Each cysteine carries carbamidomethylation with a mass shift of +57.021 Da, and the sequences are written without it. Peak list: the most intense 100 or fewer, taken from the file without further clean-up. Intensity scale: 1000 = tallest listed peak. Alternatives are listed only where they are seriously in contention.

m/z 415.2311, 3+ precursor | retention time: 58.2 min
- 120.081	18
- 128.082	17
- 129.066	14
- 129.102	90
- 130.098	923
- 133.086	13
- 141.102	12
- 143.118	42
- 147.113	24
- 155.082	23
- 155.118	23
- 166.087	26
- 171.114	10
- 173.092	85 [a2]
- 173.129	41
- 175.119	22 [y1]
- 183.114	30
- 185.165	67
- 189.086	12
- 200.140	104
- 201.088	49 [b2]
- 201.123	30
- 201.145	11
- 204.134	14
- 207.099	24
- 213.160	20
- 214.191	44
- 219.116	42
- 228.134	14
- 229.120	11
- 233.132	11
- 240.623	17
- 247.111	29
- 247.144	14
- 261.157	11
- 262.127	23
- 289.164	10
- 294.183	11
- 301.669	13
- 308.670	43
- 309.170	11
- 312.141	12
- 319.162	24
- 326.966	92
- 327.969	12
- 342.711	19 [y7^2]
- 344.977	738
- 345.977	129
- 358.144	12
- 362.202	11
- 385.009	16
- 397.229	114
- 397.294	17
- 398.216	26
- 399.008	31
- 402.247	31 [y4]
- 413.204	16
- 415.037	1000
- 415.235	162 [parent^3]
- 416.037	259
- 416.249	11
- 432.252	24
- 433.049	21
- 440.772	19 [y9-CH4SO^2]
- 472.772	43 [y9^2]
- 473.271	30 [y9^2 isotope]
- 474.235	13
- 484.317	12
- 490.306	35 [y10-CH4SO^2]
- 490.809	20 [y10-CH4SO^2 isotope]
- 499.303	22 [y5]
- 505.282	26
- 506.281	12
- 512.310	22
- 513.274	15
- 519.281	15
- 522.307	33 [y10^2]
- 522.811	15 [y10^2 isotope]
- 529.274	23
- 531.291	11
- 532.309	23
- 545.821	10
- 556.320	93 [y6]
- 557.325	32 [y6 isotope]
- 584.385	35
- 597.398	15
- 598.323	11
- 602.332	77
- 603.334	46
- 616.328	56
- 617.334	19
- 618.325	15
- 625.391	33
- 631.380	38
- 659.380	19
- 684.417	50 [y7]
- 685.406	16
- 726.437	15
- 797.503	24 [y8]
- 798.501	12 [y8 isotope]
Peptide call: AEVM[+15.9949]IKGPGLGR
Estimated confidence: highly likely
Modifications: oxidation on M4; Theoretical neutral mass: 1242.6754 Da; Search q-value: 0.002; Observed mass: 1242.671 Da; Residues whose order the peaks leave open: A1-E2, G9-G11

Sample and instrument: RNA-centric pull-down of plant proteins with RNA fragment baits; proteomic LC-MS/MS on an Orbitrap Exploris 480. Experimental condition: organism: Nicotiana benthamiana. Proteins were cut into peptides with trypsin. Acquisition: HCD on Orbitrap Exploris 480.